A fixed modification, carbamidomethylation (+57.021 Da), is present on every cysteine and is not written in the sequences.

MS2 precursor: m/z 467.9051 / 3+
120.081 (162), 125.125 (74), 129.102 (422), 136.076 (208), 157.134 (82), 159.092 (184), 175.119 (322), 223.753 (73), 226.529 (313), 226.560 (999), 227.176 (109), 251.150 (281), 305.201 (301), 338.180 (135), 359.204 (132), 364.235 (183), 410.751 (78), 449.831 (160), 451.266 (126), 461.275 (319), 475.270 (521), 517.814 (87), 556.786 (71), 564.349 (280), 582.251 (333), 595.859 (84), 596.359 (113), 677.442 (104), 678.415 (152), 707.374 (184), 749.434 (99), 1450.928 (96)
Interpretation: IHLIDDLDEYR 0.50; or IHLLDDLDEYR 0.50
What each peak is under the best match: 136.076 -> Y immonium | 175.119 -> y1 | 251.150 -> b2 | 338.180 -> y2 | 364.235 -> b3 | 582.251 -> y4 | 707.374 -> b6

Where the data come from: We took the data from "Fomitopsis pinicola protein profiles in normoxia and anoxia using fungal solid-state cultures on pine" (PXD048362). The origin of the sample is Fomitopsis pinicola. Proteins were subjected to digestion with trypsin. Measurements were performed with Orbitrap Exploris 480 as the instrument.